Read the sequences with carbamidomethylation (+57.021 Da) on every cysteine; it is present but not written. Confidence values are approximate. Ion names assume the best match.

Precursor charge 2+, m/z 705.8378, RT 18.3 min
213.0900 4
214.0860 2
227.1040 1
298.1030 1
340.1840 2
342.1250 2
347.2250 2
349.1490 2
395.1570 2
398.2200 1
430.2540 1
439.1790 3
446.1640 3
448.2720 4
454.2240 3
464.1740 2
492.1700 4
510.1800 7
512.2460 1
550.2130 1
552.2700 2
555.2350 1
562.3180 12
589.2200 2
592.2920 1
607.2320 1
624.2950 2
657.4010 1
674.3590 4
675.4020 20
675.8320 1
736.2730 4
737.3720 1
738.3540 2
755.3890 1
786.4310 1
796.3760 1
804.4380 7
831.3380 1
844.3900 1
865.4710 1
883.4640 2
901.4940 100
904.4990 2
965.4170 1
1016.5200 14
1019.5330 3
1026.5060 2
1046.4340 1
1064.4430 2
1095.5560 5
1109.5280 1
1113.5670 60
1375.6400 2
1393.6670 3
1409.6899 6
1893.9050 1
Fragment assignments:
347.2250 y3
448.2720 y4
562.3180 y5
675.4020 y6
804.4380 y7
901.4940 y8
1016.5200 y9
1113.5670 y10
298.1030 b3
395.1570 b4
510.1800 b5
607.2320 b6
736.2730 b7
1064.4430 b10
657.4010 y6-H2O
786.4310 y7-H2O
1095.5560 y10-H2O
492.1700 b5-H2O
589.2200 b6-H2O
831.3380 b8-H2O
1046.4340 b10-H2O
340.1840 internal-PEL
342.1250 internal-EPD
439.1790 internal-EPDP
454.2240 internal-PELN
Candidates:
1. [Gln->pyro-Glu]-QGEPDPELNTSLK: firm
Modifications: cyclisation to pyroglutamate on the N-terminus; Elemental formula: C60H95N15O24; Monoisotopic mass: 1409.6674 Da; Error: -4.5 ppm; Share of listed intensity explained: 81%; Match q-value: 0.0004; Order not fixed by the main ion series: Q1-E3, S11-K13

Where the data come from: The sample was digested using trypsin. Measurements were performed with timsTOF Pro as the instrument.